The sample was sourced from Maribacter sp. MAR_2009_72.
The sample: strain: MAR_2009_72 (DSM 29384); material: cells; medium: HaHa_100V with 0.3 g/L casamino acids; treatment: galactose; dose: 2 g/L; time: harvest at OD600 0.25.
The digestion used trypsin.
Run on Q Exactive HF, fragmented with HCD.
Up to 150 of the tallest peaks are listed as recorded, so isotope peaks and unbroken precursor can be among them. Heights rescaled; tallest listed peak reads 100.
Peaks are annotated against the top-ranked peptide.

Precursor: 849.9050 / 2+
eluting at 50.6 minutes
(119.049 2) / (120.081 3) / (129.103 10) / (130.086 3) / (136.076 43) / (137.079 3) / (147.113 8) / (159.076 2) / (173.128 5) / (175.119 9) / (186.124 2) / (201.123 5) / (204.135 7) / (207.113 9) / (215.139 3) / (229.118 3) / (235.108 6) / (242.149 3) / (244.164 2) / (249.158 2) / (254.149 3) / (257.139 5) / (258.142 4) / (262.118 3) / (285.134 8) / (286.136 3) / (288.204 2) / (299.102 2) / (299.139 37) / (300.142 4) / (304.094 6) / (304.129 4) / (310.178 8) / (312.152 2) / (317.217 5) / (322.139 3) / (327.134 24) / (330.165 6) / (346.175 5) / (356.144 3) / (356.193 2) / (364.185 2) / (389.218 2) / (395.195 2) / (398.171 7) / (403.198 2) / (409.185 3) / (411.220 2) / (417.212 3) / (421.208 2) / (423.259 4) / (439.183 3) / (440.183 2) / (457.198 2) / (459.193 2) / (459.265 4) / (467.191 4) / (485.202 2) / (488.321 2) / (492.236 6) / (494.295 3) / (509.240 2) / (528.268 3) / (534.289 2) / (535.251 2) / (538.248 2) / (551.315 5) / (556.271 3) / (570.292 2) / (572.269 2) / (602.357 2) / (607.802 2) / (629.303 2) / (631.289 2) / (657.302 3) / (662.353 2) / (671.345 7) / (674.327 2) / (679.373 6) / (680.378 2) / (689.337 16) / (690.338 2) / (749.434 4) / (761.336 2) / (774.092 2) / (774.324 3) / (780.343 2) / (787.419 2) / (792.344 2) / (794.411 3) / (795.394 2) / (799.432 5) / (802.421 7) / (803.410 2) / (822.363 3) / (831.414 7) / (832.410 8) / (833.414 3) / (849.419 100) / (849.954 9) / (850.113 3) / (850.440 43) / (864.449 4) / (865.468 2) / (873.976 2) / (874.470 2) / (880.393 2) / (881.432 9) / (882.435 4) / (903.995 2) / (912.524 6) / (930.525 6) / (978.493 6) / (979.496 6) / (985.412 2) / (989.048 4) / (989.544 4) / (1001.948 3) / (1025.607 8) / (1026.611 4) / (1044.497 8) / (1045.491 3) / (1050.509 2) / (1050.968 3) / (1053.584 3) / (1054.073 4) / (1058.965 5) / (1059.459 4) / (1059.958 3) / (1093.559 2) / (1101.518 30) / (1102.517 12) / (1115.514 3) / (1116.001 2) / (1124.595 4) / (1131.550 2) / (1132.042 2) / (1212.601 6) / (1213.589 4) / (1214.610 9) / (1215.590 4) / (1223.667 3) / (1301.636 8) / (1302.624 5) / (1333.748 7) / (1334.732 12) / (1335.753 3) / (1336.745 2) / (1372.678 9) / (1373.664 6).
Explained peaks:
y1 +K: 147.113
y2 +Y: 310.178
y3 +I: 423.259
y4 +A: 494.295
y5 +G: 551.315
y6 +Q: 679.373
y7 +D: 794.411
y8 +S: 881.432
y9 +Y: 1044.497
y10 +G: 1101.518
y11 +L: 1214.610
y11 2+: 607.802
y12 +S: 1301.636
y13 +A: 1372.678
b2 +YY: 327.134
b3 +A: 398.171
b4 +S: 485.202
y1-H2O: 129.103
y1-NH3: 130.086
y5-NH3: 534.289
y6-NH3: 662.353
b4-H2O: 467.191
a2: 299.139
internal AS: 159.076
internal SL-CO: 173.128
internal SL: 201.123
internal YA-CO: 207.113
internal YA: 235.108
internal GAI: 242.149
internal SLG: 258.142
internal YAS-H2O: 304.129
internal YAS: 322.139
internal SLGY: 421.208
immonium Y: 136.076
immonium Y 13C: 137.079
a2 13C: 300.142
y6 13C: 680.378
y8 13C: 882.435
y10 13C: 1102.517
Sequence: YYASLGYSDQGAIYK, secure, 99%
Formula: C79H111N17O25
Theoretical neutral mass: 1697.7937 Da
Mass error: +1.0 ppm
Observed mass: 1697.795 Da